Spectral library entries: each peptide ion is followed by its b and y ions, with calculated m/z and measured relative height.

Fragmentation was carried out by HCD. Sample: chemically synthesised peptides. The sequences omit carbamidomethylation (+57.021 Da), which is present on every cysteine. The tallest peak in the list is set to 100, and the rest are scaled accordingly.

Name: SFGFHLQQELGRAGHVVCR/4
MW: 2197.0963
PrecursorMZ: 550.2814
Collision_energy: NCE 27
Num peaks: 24
175.1190 2 y1
235.1077 8 b2
292.1292 2 b3
335.1496 1 y2
434.2180 6 y3
461.2421 2 y12³⁺
491.2529 1 b13³⁺
506.2669 6 y9²⁺
510.2600 1 b14³⁺
533.2864 5 y4
555.9464 4 b15³⁺
562.8089 9 y10²⁺
587.3093 18 y15³⁺
594.2958 2 b10²⁺
627.3302 9 y11²⁺
636.3321 4 y16³⁺
655.3392 100 y17³⁺
675.3355 1 b18³⁺
691.3595 9 y12²⁺
704.3621 13 y18³⁺
755.3888 8 y13²⁺
764.8864 1 b14²⁺
811.9308 8 y14²⁺
833.4158 7 b15²⁺

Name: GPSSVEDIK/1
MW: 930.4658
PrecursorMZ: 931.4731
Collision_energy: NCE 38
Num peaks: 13
147.1128 71 y1
155.0815 78 b2
242.1135 60 b3
260.1969 100 y2
329.1456 37 b4
375.2238 34 y3
428.2140 18 b5
504.2664 45 y4
557.2566 9 b6
603.3348 12 y5
672.2835 18 b7
690.3668 12 y6
874.4517 7 y8

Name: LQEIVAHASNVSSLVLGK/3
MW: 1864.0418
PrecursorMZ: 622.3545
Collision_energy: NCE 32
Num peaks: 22
147.1128 38 y1
204.1343 57 y2
242.1499 100 b2
317.2183 58 y3
371.1925 35 b3
416.2867 17 y4
484.2766 8 b4
532.2802 11 b10²⁺
581.8144 6 b11²⁺
606.3408 36 y12²⁺
616.4028 11 y6
641.8593 26 y13²⁺
691.3936 25 y14²⁺
703.4349 46 y7
747.9355 30 y15²⁺
802.5033 12 y8
812.4568 86 y16²⁺
876.4861 21 y17²⁺
1003.5782 38 y10
1074.6154 34 y11
1211.6743 17 y12
1282.7114 11 y13

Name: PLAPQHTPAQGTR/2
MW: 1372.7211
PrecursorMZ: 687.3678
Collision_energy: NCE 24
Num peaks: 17
175.1190 1 y1
211.1441 9 b2
282.1812 21 b3
333.1881 1 y3
434.2252 4 y8²⁺
507.2926 4 b5
546.7809 100 y10²⁺
582.2994 42 y11²⁺
629.3365 21 y6
638.8415 6 y12²⁺
644.3515 8 b6
730.3842 12 y7
745.3992 9 b7
867.4431 10 y8
995.5017 1 y9
1092.5544 27 y10
1163.5916 3 y11

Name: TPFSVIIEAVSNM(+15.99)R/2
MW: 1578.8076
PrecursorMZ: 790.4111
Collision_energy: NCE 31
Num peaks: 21
175.1190 5 y1
199.1077 25 b2
322.1544 3 y2
346.1761 28 b3
433.2082 36 b4
436.1973 7 y3
523.2293 27 y4
532.2766 37 b5
622.2977 19 y5
645.3607 31 b6
693.3348 37 y6
739.8872 4 y13²⁺
822.3774 71 y7
887.4873 6 b8
935.4615 100 y8
958.5244 2 b9
1048.5455 93 y9
1057.5928 3 b10
1147.6140 20 y10
1234.6460 30 y11
1381.7144 14 y12

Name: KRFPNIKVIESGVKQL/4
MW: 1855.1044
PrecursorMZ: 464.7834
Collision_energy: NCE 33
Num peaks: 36
132.1019 90 y1
244.1656 4 y4²⁺
260.1605 31 y2
265.1659 4 b4²⁺
272.6763 2 y5²⁺
285.2033 14 b2
316.1923 5 y6²⁺
322.1874 7 b5²⁺
328.5432 6 b8³⁺
366.2378 11 b9³⁺
378.7294 23 b6²⁺
388.2554 67 y3
409.2520 11 b10³⁺
438.2627 10 b11³⁺
442.7769 78 b7²⁺
457.2699 9 b12³⁺
487.3239 16 y4
490.2927 14 b13³⁺
492.3111 100 b8²⁺
532.9910 5 b14³⁺
544.3453 28 y5
548.8531 38 b9²⁺
575.6772 11 b15³⁺
576.6771 13 y15³⁺
613.3744 26 b10²⁺
631.3774 41 y6
643.3674 14 b5
656.8904 5 b11²⁺
685.4012 44 b12²⁺
712.9272 5 y13²⁺
734.9354 35 b13²⁺
756.4515 29 b6
760.4199 8 y7
798.9828 9 b14²⁺
884.5465 8 b7
983.6149 4 b8